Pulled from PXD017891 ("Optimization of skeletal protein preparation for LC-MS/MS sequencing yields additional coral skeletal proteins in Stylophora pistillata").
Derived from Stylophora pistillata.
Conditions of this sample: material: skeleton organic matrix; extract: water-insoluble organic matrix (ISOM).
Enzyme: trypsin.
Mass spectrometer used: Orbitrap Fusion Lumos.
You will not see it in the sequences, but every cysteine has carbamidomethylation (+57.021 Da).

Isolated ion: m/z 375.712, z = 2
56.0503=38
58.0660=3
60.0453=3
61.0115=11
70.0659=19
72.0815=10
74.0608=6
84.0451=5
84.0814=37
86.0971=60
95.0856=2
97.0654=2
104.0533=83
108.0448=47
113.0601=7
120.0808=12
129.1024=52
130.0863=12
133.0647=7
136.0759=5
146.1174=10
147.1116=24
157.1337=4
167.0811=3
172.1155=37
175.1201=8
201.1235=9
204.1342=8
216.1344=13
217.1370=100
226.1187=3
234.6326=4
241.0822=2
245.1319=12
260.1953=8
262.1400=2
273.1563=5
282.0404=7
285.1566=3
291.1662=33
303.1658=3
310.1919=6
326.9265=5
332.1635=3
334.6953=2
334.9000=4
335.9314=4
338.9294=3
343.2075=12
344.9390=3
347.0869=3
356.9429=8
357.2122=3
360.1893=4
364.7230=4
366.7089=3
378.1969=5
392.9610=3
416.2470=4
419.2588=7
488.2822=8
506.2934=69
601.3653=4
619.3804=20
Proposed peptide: MLSKSGK
Confidence in the match: firm
Elemental formula: C31H59N9O10S; Theoretical neutral mass: 749.4106 Da; Explained intensity: 64%; Cleavages seen: 6 of 6; Neutral mass: 749.409 Da
Explained peaks:
56.0503=38 (?)
58.0660=3 (?)
60.0453=3 (imm. S)
61.0115=11 (?)
70.0659=19 (?)
72.0815=10 (?)
74.0608=6 (?)
84.0451=5 (?)
84.0814=37 (imm. K-NH3)
86.0971=60 (imm. L/I)
95.0856=2 (?)
97.0654=2 (?)
104.0533=83 (imm. M)
108.0448=47 (?)
113.0601=7 (?)
120.0808=12 (?)
129.1024=52 (y1-H2O+)
130.0863=12 (y1-NH3+)
133.0647=7 (?)
136.0759=5 (?)
146.1174=10 (?)
147.1116=24 (y1+)
157.1337=4 (?)
167.0811=3 (?)
172.1155=37 (?)
175.1201=8 (?)
201.1235=9 (internal-LS)
204.1342=8 (y2+)
216.1344=13 (internal-SK)
217.1370=100 (a2+)
226.1187=3 (?)
234.6326=4 (?)
241.0822=2 (?)
245.1319=12 (b2+)
260.1953=8 (?)
262.1400=2 (?)
273.1563=5 (y3-H2O+)
282.0404=7 (?)
285.1566=3 (internal-SKS-H2O)
291.1662=33 (y3+)
303.1658=3 (internal-SKS)
310.1919=6 (y6++)
326.9265=5 (?)
332.1635=3 (b3+)
334.6953=2 (?)
334.9000=4 (?)
335.9314=4 (?)
338.9294=3 (?)
343.2075=12 (?)
344.9390=3 (?)
347.0869=3 (?)
356.9429=8 (?)
357.2122=3 (?)
360.1893=4 (internal-SKSG)
364.7230=4 (?)
366.7089=3 (prec-H2O++)
378.1969=5 (?)
392.9610=3 (?)
416.2470=4 (internal-LSKS)
419.2588=7 (y4+)
488.2822=8 (y5-H2O+)
506.2934=69 (y5+)
601.3653=4 (y6-H2O+)
619.3804=20 (y6+)